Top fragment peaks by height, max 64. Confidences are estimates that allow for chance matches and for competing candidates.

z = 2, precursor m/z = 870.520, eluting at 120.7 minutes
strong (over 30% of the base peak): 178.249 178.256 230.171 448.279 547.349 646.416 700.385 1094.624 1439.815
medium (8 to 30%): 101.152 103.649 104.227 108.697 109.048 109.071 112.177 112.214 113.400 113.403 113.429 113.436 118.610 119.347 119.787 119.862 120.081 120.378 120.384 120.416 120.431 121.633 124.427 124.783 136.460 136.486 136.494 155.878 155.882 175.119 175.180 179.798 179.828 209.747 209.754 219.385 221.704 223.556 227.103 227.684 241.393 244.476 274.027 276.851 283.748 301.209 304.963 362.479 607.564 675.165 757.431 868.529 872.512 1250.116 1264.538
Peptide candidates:
#1 (+229.16)-AFVVPEILALPEGR | leaning, 70%
Labelled peaks: 175.119 (y1+); 868.529 (y8+); 1094.624 (y10+); 301.209 (b1+); 448.279 (b2+); 547.349 (b3+); 646.416 (b4+); 872.512 (b6+); 120.081 (F immonium); 230.171 (intact tag)

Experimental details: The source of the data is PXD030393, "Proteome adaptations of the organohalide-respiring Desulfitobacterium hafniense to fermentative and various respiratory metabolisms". Organism of origin: Desulfitobacterium hafniense DCB-2. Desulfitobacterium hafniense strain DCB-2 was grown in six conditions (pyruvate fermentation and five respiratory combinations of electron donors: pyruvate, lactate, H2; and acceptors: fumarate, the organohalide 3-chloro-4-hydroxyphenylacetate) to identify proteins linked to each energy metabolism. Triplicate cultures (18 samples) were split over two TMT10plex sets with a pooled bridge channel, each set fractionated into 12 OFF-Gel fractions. Proteins were subjected to digestion with trypsin. MS instrument: Orbitrap Fusion Lumos | fragmentation: HCD.